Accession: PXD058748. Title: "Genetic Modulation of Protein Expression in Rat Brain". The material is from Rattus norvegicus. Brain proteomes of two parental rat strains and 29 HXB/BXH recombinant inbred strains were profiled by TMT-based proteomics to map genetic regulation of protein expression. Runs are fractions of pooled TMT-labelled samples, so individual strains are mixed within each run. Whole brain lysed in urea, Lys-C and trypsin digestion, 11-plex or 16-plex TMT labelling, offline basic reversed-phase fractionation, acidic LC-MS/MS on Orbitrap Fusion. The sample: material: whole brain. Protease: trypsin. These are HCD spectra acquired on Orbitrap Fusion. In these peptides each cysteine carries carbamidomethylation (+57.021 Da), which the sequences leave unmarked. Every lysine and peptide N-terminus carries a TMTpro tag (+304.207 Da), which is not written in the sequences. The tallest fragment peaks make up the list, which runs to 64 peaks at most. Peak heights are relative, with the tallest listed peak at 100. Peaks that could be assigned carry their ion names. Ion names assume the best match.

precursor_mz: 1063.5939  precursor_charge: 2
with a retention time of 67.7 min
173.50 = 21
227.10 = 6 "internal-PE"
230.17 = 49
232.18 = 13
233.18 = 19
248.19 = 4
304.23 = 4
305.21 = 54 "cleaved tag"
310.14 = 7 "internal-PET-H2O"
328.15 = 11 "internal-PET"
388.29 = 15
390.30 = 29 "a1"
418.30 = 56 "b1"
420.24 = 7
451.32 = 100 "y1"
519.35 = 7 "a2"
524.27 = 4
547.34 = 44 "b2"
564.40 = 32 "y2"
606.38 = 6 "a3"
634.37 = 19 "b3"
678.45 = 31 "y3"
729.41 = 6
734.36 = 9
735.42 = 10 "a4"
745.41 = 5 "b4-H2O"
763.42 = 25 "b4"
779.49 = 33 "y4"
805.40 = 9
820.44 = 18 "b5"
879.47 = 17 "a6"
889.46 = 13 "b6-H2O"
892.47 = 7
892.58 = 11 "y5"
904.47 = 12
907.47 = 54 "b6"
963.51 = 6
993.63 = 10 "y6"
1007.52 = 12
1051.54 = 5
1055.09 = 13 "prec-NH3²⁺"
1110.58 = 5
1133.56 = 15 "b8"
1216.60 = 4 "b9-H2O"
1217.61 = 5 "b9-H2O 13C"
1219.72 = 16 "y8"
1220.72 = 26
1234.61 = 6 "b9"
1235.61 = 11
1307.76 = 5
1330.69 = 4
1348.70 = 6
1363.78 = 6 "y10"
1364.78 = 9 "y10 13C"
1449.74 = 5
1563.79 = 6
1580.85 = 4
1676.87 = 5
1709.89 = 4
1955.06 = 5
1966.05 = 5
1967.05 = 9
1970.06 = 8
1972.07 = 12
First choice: LESEGSPETLTNLK - 0.99
Mods: only the fixed ones
Molecular formula: C80[13C]14H158N18[15N]4O32
Calculated mass: 2125.1764 Da
Error: -1.5 ppm
Cleavages seen: 12 of 13
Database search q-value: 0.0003
Source protein: Very-long-chain (3R)-3-hydroxyacyl-CoA dehydratase (Hacd3, A6J5D7)